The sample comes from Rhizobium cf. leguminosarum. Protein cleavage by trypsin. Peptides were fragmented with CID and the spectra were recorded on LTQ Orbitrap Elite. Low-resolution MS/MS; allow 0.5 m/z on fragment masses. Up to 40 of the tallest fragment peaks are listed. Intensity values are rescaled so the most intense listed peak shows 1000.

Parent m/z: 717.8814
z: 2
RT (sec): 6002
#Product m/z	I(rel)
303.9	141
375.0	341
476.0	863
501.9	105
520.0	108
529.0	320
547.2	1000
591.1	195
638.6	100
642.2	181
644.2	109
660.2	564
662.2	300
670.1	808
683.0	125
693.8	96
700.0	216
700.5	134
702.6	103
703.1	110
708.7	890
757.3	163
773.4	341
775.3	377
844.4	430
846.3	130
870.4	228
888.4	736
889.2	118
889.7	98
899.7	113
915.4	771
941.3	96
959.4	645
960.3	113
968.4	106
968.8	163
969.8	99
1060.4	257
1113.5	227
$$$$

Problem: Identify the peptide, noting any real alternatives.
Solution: SAFDVAAILATAER
P(correct): 0.99

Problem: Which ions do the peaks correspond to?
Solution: 303.9 [y2], 375.0 [y3], 476.0 [y4], 520.0 [b5], 547.2 [y5], 591.1 [b6], 642.2 [y6-H2O], 644.2 [b7-H2O], 660.2 [y6], 662.2 [b7], 708.7 [prec-H2O++], 757.3 [b8-H2O], 773.4 [y7], 775.3 [b8], 844.4 [y8], 870.4 [b9-H2O], 888.4 [b9], 889.2 [b9 isotope], 915.4 [y9], 941.3 [b10-H2O], 959.4 [b10], 960.3 [b10 isotope], 1060.4 [b11], 1113.5 [b12-H2O]

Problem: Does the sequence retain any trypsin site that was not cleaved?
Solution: No.